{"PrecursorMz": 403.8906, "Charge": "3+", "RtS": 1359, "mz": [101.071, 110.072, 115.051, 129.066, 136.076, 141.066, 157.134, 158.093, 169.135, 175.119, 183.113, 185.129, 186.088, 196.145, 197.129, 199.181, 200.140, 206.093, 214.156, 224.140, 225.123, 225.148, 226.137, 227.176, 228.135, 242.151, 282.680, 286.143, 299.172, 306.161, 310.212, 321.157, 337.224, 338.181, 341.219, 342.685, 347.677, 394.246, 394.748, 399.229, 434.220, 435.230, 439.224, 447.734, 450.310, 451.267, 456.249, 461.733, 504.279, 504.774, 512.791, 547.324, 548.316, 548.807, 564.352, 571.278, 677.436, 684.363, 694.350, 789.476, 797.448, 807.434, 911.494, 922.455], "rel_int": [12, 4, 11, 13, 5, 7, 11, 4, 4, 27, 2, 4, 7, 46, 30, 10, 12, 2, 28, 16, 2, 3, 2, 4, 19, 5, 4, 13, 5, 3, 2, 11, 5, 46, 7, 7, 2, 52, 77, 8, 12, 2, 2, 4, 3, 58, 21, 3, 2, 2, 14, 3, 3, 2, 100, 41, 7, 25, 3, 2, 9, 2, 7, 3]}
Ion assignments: 175.119 = y1, 306.161 = y2, 434.220 = y3, 571.278 = y4, 286.143 = y4++, 684.363 = y5, 342.685 = y5++, 797.448 = y6, 399.229 = y6++, 911.494 = y7, 456.249 = y7++, 512.791 = y8++, 548.316 = y9++, 115.051 = b2, 186.088 = b3, 299.172 = b4, 447.734 = y7-NH3++, 504.279 = y8-NH3++, 158.093 = a3, 242.151 = int GAL, 341.219 = int LNL, 101.071 = imm(Q), 110.072 = imm(H)
Sequence: GGALNLIHQMR
Chance of being right: 0.99
Precursor mass error: +4.3 ppm | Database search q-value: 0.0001 | Observed mass: 1208.650 Da

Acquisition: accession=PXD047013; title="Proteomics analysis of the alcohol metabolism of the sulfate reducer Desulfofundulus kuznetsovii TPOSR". Sample: Desulfofundulus sp. TPOSR. Digested with trypsin. The instrument in this experiment was Orbitrap Exploris 480; ions were fragmented by HCD.